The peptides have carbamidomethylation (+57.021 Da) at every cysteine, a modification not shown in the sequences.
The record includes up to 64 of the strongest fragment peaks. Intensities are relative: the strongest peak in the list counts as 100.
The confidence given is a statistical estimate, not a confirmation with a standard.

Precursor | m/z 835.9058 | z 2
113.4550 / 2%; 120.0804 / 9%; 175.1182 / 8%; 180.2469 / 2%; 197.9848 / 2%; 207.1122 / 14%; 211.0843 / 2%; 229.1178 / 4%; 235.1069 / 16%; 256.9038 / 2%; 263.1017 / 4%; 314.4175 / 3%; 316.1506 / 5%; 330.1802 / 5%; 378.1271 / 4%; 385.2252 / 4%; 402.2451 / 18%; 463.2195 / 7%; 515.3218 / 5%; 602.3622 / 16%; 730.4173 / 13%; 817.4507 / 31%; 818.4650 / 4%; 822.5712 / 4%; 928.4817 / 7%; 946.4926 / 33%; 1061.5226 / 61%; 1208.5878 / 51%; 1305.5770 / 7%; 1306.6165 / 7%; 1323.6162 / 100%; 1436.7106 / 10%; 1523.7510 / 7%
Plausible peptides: {"FSIDFDESQSIGK(ac)R": 0.90}
Chemical formula: C73H111N19O26
Monoisotopic mass: 1669.7948 Da
Precursor mass error: +1.4 ppm
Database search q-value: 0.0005
Protein: Glycine--tRNA ligase (glyQS, P67034)
Location: 397-410
Taxon: Staphylococcus aureus
Neutral mass: 1669.797 Da
Order taken from the database: G12-K13
Labelled peaks: [(1323.62, "y11"), (1061.52, "y9"), (1208.59, "y10"), (946.49, "y8"), (817.45, "y7"), (402.25, "y3"), (235.11, "b2"), (602.36, "y5"), (207.11, "a2"), (730.42, "y6"), (1436.71, "y12"), (120.08, "F immonium"), (175.12, "y1"), (928.48, "y8-H2O"), (1523.75, "y13"), (463.22, "b4"), (515.32, "y4"), (330.18, "b3-H2O"), (316.15, "int(SID)"), (263.10, "int(DF)"), (378.13, "int(DFD)"), (229.12, "int(ID)")]

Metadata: The sample was obtained from Staphylococcus aureus. Digestion was done with trypsin. The instrument in this experiment was Orbitrap Fusion Lumos.